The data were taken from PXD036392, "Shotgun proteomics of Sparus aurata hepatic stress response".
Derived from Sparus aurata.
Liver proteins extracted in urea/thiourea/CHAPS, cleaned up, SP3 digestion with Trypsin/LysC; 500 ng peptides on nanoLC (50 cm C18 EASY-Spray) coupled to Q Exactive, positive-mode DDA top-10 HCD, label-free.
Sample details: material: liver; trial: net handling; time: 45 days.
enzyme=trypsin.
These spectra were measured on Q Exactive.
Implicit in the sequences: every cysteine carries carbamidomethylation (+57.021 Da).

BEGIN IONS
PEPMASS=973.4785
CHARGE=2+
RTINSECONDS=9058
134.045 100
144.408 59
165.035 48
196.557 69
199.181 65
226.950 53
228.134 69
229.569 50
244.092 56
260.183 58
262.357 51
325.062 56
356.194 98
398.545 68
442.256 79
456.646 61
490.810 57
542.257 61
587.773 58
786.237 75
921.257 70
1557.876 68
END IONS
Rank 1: NENLAANFLLNQLLEDD
P(correct): 60%
Alternative assignments: another sequence or form (40%)
Neutral mass: 1944.942 Da
Peak identities: 134.045 = y1; 244.092 = b2; 542.257 = b5